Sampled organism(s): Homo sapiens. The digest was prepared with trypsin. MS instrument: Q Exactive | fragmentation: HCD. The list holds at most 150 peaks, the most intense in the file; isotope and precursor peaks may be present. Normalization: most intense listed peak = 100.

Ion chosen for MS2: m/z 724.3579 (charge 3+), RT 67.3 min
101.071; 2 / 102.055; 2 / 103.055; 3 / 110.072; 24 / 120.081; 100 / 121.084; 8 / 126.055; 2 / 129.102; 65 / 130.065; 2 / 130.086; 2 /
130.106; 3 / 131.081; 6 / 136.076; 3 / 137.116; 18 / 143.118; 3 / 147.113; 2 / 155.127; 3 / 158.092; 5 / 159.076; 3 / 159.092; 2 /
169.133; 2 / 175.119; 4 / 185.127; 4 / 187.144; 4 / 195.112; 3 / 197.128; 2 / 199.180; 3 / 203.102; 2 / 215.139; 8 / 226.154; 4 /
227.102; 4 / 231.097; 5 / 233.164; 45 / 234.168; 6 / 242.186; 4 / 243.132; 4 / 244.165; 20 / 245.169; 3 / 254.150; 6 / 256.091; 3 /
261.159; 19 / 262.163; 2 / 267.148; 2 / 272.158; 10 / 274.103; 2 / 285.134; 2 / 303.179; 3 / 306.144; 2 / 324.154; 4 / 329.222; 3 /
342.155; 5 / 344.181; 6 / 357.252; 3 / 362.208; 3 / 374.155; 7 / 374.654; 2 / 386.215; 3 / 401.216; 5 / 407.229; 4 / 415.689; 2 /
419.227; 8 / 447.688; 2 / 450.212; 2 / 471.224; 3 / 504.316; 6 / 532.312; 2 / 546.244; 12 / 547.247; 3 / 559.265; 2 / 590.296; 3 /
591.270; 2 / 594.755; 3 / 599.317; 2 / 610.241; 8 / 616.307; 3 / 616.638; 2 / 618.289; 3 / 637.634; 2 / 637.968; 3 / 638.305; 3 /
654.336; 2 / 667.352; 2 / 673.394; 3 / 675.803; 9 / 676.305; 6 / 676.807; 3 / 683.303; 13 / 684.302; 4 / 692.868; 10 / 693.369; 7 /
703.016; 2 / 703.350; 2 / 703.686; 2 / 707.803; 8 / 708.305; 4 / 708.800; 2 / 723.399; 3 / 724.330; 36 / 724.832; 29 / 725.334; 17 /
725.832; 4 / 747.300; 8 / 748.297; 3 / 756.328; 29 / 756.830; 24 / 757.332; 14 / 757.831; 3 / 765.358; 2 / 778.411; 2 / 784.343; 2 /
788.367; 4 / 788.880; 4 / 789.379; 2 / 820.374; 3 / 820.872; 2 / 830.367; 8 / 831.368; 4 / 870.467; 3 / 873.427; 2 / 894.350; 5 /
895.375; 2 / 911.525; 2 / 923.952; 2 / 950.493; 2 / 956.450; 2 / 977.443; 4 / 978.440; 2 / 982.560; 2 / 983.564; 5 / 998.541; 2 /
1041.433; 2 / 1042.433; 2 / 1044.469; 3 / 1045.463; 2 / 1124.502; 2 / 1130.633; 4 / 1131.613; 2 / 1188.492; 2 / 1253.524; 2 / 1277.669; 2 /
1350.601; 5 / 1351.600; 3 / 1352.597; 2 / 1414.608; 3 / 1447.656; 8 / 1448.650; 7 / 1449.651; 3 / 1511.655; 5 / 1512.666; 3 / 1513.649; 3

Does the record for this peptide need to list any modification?
Yes, this peptide has carbamidomethylation on C14 and oxidation on M15.

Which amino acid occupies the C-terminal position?
Arginine, i.e. R.

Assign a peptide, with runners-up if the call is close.
1) FLTGIKPPEFFFHC(+57.02)M(+15.99)AGR | 0.99

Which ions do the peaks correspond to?
102.055 → immonium E
110.072 → immonium H
120.081 → immonium F
121.084 → immonium F isotope
131.081 → int. TG-CO
158.092 → y1-NH3
159.076 → int. TG
175.119 → y1
187.144 → int. LT-CO
195.112 → int. PP
197.128 → int. LT-H2O
215.139 → int. LT
226.154 → int. KP
227.102 → int. PE
233.164 → a2
234.168 → a2 isotope
242.186 → int. IK
254.150 → int. LTG-H2O
261.159 → b2
262.163 → b2 isotope
272.158 → int. LTG
285.134 → int. FH
303.179 → y3
306.144 → int. PPE-H2O
324.154 → int. PPE
342.155 → y6-CH4SO++
362.208 → b3
374.155 → y6++
374.654 → y6++ isotope
386.215 → y4-CH4SO
401.216 → b4-H2O
415.689 → y7-CH4SO++
419.227 → b4
447.688 → y7++
450.212 → y4
471.224 → int. PPEF
504.316 → a5
532.312 → b5
546.244 → y5-CH4SO
547.247 → y5-CH4SO isotope
594.755 → y9++
610.241 → y5
618.289 → int. PPEFF
637.634 → y16+++
637.968 → y16+++ isotope
638.305 → y16+++ 2nd isotope
675.803 → y11-CH4SO++
676.305 → y11-CH4SO++ isotope
676.807 → y11-CH4SO++ 2nd isotope
683.303 → y6-CH4SO
684.302 → y6-CH4SO isotope
707.803 → y11++
708.305 → y11++ isotope
708.800 → y11++ 2nd isotope
724.330 → y12-CH4SO++
724.832 → y12-CH4SO++ isotope
725.334 → y12-CH4SO++ 2nd isotope
725.832 → y12-CH4SO++ 3rd isotope
747.300 → y6
748.297 → y6 isotope
756.328 → y12++
756.830 → y12++ isotope
757.332 → y12++ 2nd isotope
757.831 → y12++ 3rd isotope
765.358 → int. PPEFFF
820.374 → y13++
820.872 → y13++ isotope
830.367 → y7-CH4SO
831.368 → y7-CH4SO isotope
977.443 → y8-CH4SO
978.440 → y8-CH4SO isotope
983.564 → b9
1041.433 → y8
1042.433 → y8 isotope
1124.502 → y9-CH4SO
1130.633 → b10
1188.492 → y9
1350.601 → y11-CH4SO
1351.600 → y11-CH4SO isotope
1352.597 → y11-CH4SO 2nd isotope
1414.608 → y11
1447.656 → y12-CH4SO
1448.650 → y12-CH4SO isotope
1449.651 → y12-CH4SO 2nd isotope
1511.655 → y12
1512.666 → y12 isotope